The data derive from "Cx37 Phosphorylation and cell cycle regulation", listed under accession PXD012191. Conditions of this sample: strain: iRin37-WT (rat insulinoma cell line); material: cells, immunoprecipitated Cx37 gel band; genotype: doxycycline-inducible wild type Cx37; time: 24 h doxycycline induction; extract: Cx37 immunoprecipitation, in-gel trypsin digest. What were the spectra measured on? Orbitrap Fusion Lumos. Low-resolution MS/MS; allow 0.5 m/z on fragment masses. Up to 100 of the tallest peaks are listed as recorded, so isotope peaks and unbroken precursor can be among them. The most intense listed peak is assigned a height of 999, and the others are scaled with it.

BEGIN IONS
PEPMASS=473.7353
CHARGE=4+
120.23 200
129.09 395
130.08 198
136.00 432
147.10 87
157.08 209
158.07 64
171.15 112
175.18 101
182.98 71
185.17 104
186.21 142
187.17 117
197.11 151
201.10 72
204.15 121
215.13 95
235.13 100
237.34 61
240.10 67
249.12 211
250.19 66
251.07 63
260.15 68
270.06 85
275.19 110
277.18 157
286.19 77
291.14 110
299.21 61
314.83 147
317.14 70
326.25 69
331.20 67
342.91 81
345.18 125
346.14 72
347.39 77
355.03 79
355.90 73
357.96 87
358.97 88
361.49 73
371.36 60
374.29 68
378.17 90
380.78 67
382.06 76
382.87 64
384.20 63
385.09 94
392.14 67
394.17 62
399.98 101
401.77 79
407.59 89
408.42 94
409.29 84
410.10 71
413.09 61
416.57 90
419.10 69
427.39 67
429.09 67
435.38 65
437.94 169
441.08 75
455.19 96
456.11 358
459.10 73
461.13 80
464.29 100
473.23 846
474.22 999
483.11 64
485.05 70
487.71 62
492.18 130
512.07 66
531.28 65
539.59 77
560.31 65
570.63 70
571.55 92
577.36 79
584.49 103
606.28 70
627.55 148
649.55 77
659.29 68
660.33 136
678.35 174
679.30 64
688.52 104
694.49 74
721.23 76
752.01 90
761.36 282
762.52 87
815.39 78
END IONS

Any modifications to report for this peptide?
Modified: yes (oxidation on M7).

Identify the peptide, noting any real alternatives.
FELGKLM(ox)ELHGEGGSSGK (99%)

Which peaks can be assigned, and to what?
120.23,Imm-F
129.09,y1-H2O
147.10,y1
186.21,y2-H2O
204.15,y2
249.12,a2
277.18,b2
291.14,y3
378.17,y4
408.42,y9++
492.18,y6
659.29,y13++
678.35,y8
679.30,y8 isotope
752.01,y15++
815.39,y9

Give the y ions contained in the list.
y1, y2, y3, y4, y6, y8, y9, y13 and y15.

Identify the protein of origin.
Small ribosomal subunit protein eS1 (Rps3a, P97351), residues 223 to 240.